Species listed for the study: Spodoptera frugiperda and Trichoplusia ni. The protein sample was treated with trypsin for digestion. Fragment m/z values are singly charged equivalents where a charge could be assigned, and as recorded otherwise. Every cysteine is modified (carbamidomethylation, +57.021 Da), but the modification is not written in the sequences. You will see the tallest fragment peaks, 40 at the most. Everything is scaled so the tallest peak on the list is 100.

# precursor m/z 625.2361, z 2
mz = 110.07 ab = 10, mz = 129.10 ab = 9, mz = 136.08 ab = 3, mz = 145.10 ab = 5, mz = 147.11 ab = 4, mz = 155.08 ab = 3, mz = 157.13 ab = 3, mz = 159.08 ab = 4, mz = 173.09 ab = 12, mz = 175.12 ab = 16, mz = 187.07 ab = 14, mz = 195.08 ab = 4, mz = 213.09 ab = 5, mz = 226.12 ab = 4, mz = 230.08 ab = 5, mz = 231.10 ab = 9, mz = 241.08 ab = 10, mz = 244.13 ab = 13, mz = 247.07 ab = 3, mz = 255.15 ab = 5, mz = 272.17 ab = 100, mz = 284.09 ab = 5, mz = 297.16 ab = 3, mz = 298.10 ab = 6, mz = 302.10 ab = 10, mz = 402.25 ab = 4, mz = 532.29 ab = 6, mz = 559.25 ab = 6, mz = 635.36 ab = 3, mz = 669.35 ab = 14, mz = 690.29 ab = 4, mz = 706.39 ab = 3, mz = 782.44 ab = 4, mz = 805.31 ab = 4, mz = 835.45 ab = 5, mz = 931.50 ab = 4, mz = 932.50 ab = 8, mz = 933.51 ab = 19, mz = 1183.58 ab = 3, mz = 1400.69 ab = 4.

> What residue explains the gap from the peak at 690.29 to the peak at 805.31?
A gap of 115.02 fits aspartate (D), residue mass 115.03.

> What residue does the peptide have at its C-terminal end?
Arginine, R.

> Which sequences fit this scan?
EEGEDMGDDPR
P(correct): 99%

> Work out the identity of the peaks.
175.12 = y1 | 272.17 = y2 | 559.25 = y5 | 690.29 = y6 | 805.31 = y7 | 255.15 = y2-17 | 241.08 = b2-18 | 298.10 = b3-18 | 231.10 = a2 | 159.08 = EG-28 internal | 187.07 = EG internal | 213.09 = DP internal | 247.07 = DM internal | 284.09 = GED-18 internal | 302.10 = GED internal

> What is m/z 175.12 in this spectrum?
Ion y1 is the peak at m/z 175.12: the last residue (R), charge 1+.

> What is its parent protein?
SFRICE_008953 (SFRICE_008953, A0A2H1VZB2, Spodoptera frugiperda), residues 111 to 121; number of other genes with the same peptide: 2.

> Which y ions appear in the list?
y1, y2, y5, y6 and y7.